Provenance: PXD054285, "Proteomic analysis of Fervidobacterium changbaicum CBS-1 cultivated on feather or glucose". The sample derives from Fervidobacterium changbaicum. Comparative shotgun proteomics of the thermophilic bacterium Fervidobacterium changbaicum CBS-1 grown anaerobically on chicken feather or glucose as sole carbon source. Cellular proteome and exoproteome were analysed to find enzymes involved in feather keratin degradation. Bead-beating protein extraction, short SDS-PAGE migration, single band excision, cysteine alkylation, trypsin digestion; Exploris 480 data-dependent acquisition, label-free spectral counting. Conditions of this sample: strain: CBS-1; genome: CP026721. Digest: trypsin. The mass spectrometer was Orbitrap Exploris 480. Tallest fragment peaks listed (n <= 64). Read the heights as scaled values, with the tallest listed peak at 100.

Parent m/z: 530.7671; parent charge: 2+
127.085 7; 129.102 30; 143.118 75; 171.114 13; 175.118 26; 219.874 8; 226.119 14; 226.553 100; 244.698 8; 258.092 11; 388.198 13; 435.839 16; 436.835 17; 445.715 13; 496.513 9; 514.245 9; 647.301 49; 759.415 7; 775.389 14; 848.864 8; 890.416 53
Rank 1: GIDKDEVER (99%)
Calculated mass: 1059.5197 Da
Error: -0.0 ppm
Bond coverage: 4 of 8
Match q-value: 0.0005
From protein: Elongation factor Tu (tuf, A0ABX5QRM1)
Protein positions: 286-294
Neutral mass: 1059.520 Da
Order not fixed by the main ion series: G1-I2, D5-E8
Assigned peaks: 175.118 = y1 +R, 647.301 = y5, 775.389 = y6 +K, 388.198 = y6++, 890.416 = y7 +D, 445.715 = y7++, 171.114 = b2 +GI, 143.118 = a2